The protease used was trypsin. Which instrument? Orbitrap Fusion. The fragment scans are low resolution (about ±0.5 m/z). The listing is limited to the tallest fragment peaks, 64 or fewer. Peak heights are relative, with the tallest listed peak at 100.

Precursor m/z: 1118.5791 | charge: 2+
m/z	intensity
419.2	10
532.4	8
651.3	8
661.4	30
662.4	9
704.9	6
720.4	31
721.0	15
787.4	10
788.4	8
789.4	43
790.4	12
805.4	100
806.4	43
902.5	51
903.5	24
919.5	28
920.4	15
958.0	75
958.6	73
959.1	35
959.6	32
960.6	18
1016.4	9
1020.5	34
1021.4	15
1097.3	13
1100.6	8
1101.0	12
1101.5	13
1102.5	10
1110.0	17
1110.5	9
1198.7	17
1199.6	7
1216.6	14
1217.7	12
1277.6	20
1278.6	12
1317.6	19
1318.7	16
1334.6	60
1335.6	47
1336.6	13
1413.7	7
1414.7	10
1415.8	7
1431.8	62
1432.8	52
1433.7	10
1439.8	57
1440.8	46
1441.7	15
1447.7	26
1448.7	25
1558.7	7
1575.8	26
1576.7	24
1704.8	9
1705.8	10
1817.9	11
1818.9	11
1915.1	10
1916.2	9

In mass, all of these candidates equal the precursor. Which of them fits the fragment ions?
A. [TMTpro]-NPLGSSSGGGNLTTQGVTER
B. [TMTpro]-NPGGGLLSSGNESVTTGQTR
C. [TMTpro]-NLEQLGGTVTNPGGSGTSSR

Option: C; peptide: [TMTpro]-NLEQLGGTVTNPGGSGTSSR. For the b and y ions, the match counts are 3 for A, 3 for B and 21 for C.

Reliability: firm
Ion assignments: 651.3 [y7], 805.4 [y9], 919.5 [y10], 1020.5 [y11], 1277.6 [y14], 1334.6 [y15], 1447.7 [y16], 1575.8 [y17], 1704.8 [y18], 1817.9 [y19], 419.2 [b1], 532.4 [b2], 661.4 [b3], 789.4 [b4], 902.5 [b5], 1016.4 [b7], 1216.6 [b9], 1431.8 [b11], 787.4 [y9-H2O], 1101.5 [y12-H2O], 1558.7 [y17-NH3], 1100.6 [b8-NH3], 1198.7 [b9-H2O], 1413.7 [b11-H2O], 1414.7 [b11-NH3], 1317.6 [b10 or y15-NH3], 1110.5 [prec-NH3++], 662.4 [b3 isotope], 790.4 [b4 isotope], 806.4 [y9 isotope], 903.5 [b5 isotope], 920.4 [y10 isotope], 1021.4 [y11 isotope], 1217.7 [b9 isotope], 1278.6 [y14 isotope], 1335.6 [y15 isotope], 1415.8 [b11-NH3 isotope], 1432.8 [b11 isotope], 1448.7 [y16 isotope], 1576.7 [y17 isotope], 1705.8 [y18 isotope], 1818.9 [y19 isotope]